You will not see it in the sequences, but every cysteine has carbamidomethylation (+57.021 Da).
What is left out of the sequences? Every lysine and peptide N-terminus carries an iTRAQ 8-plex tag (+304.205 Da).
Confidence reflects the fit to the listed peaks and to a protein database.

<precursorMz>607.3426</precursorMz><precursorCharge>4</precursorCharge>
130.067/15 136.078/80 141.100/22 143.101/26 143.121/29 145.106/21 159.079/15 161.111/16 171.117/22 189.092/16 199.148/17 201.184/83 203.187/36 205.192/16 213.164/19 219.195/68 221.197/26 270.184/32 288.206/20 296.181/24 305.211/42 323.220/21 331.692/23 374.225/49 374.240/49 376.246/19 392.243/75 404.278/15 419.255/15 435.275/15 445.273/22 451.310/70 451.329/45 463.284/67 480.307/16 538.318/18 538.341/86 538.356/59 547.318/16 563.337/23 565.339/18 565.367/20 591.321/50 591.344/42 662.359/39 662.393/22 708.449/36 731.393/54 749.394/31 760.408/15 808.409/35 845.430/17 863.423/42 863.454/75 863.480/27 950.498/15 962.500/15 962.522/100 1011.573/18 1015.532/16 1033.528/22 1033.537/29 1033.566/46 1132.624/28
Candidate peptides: {"SAQASNVAVVLASSEGLSK": 0.99}
Chemical formula: C90[13C]14H180N28[15N]2O35 | Monoisotopic mass: 2425.3638 Da | Mass error: -9.3 ppm | Matched intensity: 37% | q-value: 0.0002 | Precursor neutral mass: 2425.341 Da
Ion assignments:
- 270.184: VAV internal
- 392.243: b1
- 419.255: y5^2+
- 445.273: b2-H2O
- 451.310: y1
- 463.284: b2
- 538.356: y2
- 563.337: a3
- 591.344: b3
- 708.449: y4
- 731.393: b5-H2O
- 845.430: b6-H2O
- 863.454: b6
- 962.522: b7
- 1011.573: y7
- 1015.532: b8-H2O
- 1033.566: b8
- 1132.624: b9

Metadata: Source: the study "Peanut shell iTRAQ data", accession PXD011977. Taxonomy: Arachis hypogaea. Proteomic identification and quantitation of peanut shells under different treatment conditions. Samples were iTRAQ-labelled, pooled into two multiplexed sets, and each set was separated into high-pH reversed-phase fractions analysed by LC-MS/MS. Experimental condition: run type: fraction series; material: shell; extract: high-pH reversed-phase peptide fraction; itraq channels: mixed treatment conditions. Proteolytic enzyme: trypsin. The spectra were recorded on TripleTOF 5600.